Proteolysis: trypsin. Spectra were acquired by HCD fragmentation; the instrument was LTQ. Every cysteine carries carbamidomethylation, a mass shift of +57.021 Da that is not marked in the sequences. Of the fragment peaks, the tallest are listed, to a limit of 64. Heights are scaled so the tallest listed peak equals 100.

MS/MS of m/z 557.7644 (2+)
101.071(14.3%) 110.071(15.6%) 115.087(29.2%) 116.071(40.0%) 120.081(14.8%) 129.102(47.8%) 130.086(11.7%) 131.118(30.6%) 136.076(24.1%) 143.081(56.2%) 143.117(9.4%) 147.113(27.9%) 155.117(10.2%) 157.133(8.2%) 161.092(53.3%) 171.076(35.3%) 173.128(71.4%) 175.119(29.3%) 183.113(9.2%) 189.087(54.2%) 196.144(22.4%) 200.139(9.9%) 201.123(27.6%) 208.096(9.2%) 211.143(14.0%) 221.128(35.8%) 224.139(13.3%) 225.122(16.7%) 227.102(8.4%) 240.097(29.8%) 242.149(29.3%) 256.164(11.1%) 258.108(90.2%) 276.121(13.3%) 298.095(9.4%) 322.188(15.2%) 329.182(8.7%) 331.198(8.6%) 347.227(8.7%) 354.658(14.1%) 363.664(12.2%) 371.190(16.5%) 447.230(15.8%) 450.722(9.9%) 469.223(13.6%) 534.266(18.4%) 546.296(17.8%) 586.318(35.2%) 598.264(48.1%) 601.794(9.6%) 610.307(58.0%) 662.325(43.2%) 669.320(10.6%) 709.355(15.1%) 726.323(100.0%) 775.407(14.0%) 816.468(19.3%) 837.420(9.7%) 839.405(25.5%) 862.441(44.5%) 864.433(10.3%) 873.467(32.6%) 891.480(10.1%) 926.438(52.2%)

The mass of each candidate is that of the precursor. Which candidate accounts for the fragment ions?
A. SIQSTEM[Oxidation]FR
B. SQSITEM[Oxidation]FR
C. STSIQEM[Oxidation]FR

Option C.

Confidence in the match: 0.99
What each peak is:
ion	m/z
immonium Q	101.071
immonium F	120.081
a2+	161.092
b2-H2O+	171.076
y1+	175.119
b2+	189.087
b3-H2O+	258.108
b3+	276.121
y2+	322.188
internal SIQ	329.182
y5-H2O++	354.658
y5++	363.664
b4-H2O+	371.190
y3+	469.223
y4-CH4SO+	534.266
y4+	598.264
y5-CH4SO+	662.325
y5+	726.323
y6-CH4SO+	775.407
y6+	839.405
y7-CH4SO+	862.441
y7+	926.438